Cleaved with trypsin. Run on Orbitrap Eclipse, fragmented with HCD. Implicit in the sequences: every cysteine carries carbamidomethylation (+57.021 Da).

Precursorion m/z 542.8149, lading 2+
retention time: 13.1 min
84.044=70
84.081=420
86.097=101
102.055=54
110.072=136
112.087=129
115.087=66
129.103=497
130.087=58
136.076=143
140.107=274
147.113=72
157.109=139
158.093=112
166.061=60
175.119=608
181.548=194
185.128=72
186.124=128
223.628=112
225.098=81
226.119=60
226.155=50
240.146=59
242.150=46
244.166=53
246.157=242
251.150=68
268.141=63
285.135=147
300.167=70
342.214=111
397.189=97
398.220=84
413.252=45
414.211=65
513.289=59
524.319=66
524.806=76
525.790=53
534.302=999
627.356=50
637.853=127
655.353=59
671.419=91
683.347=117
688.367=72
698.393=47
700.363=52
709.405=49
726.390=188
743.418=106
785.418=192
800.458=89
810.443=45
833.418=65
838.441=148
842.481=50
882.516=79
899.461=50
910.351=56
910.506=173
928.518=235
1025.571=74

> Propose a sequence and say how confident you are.
RQEQIAK[Propionyl]R
Confidence: 90%

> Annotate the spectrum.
{"84.044": "imm(E-18)", "86.097": "imm(L/I)", "102.055": "imm(E)", "112.087": "imm(R-17)", "157.109": "y1-18", "158.093": "y1-17", "175.119": "y1", "268.141": "b2-17", "342.214": "y2-17", "397.189": "b3-17", "413.252": "y3-17", "414.211": "b3", "534.302": "prec-17^2+", "627.356": "a5", "655.353": "b5", "671.419": "y5", "698.393": "a6", "726.390": "b6", "800.458": "y6", "882.516": "a7", "910.506": "b7", "928.518": "y7"}